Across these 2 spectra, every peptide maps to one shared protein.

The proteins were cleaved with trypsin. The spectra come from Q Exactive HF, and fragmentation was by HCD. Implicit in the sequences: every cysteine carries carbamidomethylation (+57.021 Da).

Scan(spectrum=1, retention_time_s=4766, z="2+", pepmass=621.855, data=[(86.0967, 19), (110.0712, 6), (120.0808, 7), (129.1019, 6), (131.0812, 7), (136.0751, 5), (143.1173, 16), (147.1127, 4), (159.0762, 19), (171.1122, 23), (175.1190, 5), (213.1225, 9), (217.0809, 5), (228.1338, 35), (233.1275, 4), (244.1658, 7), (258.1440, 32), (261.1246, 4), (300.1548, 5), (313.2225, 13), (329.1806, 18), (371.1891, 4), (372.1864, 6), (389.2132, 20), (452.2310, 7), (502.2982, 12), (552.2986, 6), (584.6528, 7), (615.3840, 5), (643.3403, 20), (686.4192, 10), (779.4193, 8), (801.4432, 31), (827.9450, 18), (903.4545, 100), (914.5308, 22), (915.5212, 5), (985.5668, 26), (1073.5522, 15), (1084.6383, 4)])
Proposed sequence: SAVAIDAIINQK
Match confidence: 0.99
Matched peaks: 228.1338 = int. IN; 258.1440 = b3; 801.4432 = y7; 985.5668 = y9; 171.1122 = int. AV; 914.5308 = y8; 389.2132 = y3; 86.0967 = imm L/I; 159.0762 = b2; 329.1806 = b4; 143.1173 = int. AV-CO; 502.2982 = y4; 686.4192 = y6; 131.0812 = a2; 372.1864 = y3-NH3; 129.1019 = y1-H2O; 300.1548 = int. AID; 615.3840 = y5; 1084.6383 = y10; 371.1891 = int. AIDA; 147.1127 = y1

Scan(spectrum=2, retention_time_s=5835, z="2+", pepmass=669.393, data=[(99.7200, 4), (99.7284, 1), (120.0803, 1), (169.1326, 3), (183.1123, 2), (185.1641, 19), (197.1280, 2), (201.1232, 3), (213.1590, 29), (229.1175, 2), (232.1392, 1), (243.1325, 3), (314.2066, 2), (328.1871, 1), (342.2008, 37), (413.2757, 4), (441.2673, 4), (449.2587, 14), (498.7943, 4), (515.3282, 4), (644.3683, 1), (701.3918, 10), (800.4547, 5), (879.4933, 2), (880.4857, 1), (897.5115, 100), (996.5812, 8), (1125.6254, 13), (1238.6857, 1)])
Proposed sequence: VLEVPVGEGLLGR
Match confidence: 0.99
Matched peaks: 897.5115 = y9; 342.2008 = b3; 213.1590 = b2; 185.1641 = a2; 449.2587 = y9²⁺; 1125.6254 = y11; 701.3918 = y7; 996.5812 = y10; 800.4547 = y8; 441.2673 = b4; 515.3282 = y5; 413.2757 = a4; 498.7943 = y10²⁺; 243.1325 = int. LE; 169.1326 = int. VP-CO; 201.1232 = int. EV-CO; 197.1280 = int. VP; 229.1175 = int. EV; 879.4933 = y9-H2O; 314.2066 = a3; 232.1392 = y2; 644.3683 = y6

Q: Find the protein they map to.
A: ATP synthase subunit alpha (atpA, A0A9E4U4D2, Candidatus Thiodiazotropha).

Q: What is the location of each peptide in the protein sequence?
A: VLEVPVGEGLLGR (94-106), SAVAIDAIINQK (176-187).

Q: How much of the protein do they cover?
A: Coverage 5% (25/513 residues).